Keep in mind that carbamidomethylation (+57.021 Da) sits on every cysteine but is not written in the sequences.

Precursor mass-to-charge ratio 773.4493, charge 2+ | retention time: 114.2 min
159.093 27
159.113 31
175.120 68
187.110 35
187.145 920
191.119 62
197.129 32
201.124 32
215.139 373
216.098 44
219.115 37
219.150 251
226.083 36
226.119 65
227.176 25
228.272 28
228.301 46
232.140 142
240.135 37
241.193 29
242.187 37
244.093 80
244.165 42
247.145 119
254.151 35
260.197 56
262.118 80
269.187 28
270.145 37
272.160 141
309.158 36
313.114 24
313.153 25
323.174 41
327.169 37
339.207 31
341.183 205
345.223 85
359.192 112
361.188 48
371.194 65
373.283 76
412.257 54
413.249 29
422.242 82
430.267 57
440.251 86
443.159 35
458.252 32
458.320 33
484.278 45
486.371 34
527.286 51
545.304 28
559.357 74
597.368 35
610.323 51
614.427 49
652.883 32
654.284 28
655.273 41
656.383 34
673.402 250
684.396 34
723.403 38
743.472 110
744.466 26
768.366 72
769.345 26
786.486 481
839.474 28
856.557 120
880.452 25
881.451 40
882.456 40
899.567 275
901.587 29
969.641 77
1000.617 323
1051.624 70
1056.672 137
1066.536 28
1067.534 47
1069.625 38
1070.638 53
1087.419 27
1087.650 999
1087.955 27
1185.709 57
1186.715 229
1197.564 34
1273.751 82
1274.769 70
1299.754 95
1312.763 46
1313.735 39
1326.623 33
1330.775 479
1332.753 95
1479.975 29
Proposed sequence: VFNESLLEQILLK, probability 0.90
Chemical formula: C72H120N16O21
Mass error: +1.7 ppm
Matched intensity: 13%
Bonds covered: 10 of 12
From protein: Uncharacterized protein (A0A8R1WGR5)
Organism: Bombyx mori
Observed mass: 1544.884 Da
Peak labels: 260.197: y2+ +LK; 373.283: y3+ +L; 486.371: y4+ +I; 614.427: y5+ +Q; 743.472: y6+ +E; 856.557: y7+ +L; 969.641: y8+ +L; 1056.672: y9+ +S; 1185.709: y10+ +E; 1299.754: y11+ +N; 247.145: b2+ +VF; 361.188: b3+ +N; 242.187: y2-H2O+; 219.150: a2+
Further peaks fit a co-eluting peptide: TLGSVSTILNTIIGR (2+), giving 175.120: y1+; 215.139: b2+; 232.140: y2+; 272.160: b3+; 345.223: y3+; 359.192: b4+; 559.357: y5+; 673.402: y6+; 786.486: y7+; 899.567: y8+; 1000.617: y9+; 1087.650: y10+; 1186.715: y11+; 1273.751: y12+; 1330.775: y13+

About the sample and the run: Sample: Bombyx mori. The digesting enzyme was trypsin. Instrument: Orbitrap Exploris 480, HCD.